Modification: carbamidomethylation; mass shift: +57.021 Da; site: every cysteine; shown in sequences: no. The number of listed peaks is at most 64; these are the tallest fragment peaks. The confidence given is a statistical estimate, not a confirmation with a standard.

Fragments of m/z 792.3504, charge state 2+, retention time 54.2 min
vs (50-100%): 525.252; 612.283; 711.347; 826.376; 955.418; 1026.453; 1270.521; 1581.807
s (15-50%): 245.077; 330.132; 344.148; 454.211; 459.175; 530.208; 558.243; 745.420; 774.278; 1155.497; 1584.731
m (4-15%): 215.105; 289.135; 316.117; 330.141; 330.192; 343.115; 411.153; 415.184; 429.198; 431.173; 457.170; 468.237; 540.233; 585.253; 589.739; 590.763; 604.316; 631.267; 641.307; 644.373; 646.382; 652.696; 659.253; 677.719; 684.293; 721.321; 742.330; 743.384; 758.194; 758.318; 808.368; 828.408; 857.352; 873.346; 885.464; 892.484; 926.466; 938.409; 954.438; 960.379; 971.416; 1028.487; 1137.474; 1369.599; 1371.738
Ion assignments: 454.211 y3, 525.252 y4, 612.283 y5, 711.347 y6, 826.376 y7, 955.418 y8, 1026.453 y9, 1155.497 y10, 1270.521 y11, 1369.599 y12, 215.105 b2, 429.198 b4, 558.243 b5, 758.318 b7, 873.346 b8, 808.368 y7-H2O, 1137.474 y10-H2O, 540.233 b5-H2O, 245.077 int DE, 415.184 int VDEA, 459.175 int DVDE
Match: VDVDEAEDVSAFCK
Confidence in the match: 0.99
Calculated monoisotopic mass: 1582.6821 Da; Explained intensity: 62%; Bonds covered: 10 of 13; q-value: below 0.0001; Observed mass: 1582.686 Da

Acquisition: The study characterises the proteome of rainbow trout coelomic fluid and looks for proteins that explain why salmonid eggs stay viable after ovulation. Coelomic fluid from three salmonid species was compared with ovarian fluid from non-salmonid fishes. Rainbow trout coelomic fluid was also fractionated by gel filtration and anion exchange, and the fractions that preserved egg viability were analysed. Peptides were generated by digestion with trypsin. The measurements were made on timsTOF Pro.